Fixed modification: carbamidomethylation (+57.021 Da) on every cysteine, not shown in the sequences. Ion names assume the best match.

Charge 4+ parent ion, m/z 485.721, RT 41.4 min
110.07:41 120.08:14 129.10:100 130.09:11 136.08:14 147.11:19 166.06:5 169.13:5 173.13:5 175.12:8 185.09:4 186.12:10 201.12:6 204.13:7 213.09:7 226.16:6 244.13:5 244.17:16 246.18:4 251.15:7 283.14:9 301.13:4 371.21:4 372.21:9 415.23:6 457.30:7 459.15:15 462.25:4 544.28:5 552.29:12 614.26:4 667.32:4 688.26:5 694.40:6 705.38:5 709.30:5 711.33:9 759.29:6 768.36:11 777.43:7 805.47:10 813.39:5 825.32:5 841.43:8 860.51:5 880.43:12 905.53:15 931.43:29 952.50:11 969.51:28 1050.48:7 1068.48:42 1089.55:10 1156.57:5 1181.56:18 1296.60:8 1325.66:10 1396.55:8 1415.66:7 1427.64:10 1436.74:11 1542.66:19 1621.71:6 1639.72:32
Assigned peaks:
ion	m/z
y1+	147.11
y2+	244.17
y4+	415.23
y5+	552.29
y6+	667.32
y7+	768.36
y8+	931.43
y9+	1068.48
y10+	1181.56
y11+	1296.60
y12+	1427.64
y13+	1542.66
y14+	1639.72
b7+	759.29
y1-H2O+	129.10
y1-NH3+	130.09
y2-H2O+	226.16
y9-H2O+	1050.48
y14-H2O+	1621.71
b3-H2O+	283.14
internal PD-CO	185.09
internal GK	186.12
internal PD	213.09
internal IH	251.15
internal HY	301.13
internal PDMD	459.15
internal PDMDIH	709.30
imm(H)	110.07
imm(Y)	136.08
Peptide call: DGKPDMDIHYTDHGNPK
Confidence: 99%
Other possibilities: none close
Elemental formula: C82H122N24O29S
Backbone bonds with an ion: 13 of 16
Residues whose order the peaks leave open: D1-K3, G14-N15

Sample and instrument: Enzyme used for proteolysis: trypsin. The measurements were made on Orbitrap Exploris 480.